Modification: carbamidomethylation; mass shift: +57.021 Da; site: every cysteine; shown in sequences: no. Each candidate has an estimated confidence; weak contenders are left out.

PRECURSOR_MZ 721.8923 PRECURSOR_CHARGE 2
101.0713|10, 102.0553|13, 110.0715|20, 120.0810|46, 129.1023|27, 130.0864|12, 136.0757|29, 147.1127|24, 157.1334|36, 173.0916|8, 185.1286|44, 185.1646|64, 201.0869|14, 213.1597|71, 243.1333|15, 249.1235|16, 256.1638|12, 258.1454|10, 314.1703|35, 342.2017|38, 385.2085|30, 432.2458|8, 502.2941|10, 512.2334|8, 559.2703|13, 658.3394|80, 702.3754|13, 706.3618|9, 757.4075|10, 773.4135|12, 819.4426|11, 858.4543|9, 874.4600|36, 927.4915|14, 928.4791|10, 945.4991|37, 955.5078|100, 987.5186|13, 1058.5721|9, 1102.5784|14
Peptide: ALEALATAAENLQK (0.90)
Theoretical neutral mass: 1441.7777 Da
Precursor error: -5.3 ppm
Matched intensity: 40%
Backbone bonds with an ion: 9 of 13
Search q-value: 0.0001
From protein: Voltage-dependent calcium channel subunit alpha-2/delta-1a isoform X1 (cacna2d1a, A0A8M3ARM5)
Location: 100-113
Protein's organism: Danio rerio
Measured neutral mass: 1441.770 Da
Fragment ions:
101.0713|10 [imm. Q], 102.0553|13 [imm. E], 110.0715|20 [?], 120.0810|46 [?], 129.1023|27 [y1-H2O], 130.0864|12 [y1-NH3], 136.0757|29 [?], 147.1127|24 [y1], 157.1334|36 [a2], 173.0916|8 [?], 185.1286|44 [b2], 185.1646|64 [?], 201.0869|14 [?], 213.1597|71 [?], 243.1333|15 [?], 249.1235|16 [?], 256.1638|12 [ALA internal], 258.1454|10 [y2-NH3], 314.1703|35 [b3], 342.2017|38 [?], 385.2085|30 [b4], 432.2458|8 [?], 502.2941|10 [y4], 512.2334|8 [?], 559.2703|13 [?], 658.3394|80 [?], 702.3754|13 [y6], 706.3618|9 [?], 757.4075|10 [?], 773.4135|12 [y7], 819.4426|11 [?], 858.4543|9 [?], 874.4600|36 [y8], 927.4915|14 [y9-H2O], 928.4791|10 [y9-NH3], 945.4991|37 [y9], 955.5078|100 [?], 987.5186|13 [?], 1058.5721|9 [y10], 1102.5784|14 [?]

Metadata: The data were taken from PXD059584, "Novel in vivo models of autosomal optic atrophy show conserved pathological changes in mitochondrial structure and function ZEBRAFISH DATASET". Sample: Danio rerio. Recorded for this sample: material: larval heads. Cleavage enzyme: trypsin. The experiment used Q Exactive as its mass spectrometer. The peak lists were processed by MaxQuant, which moves fragments of known charge to their 1+ m/z.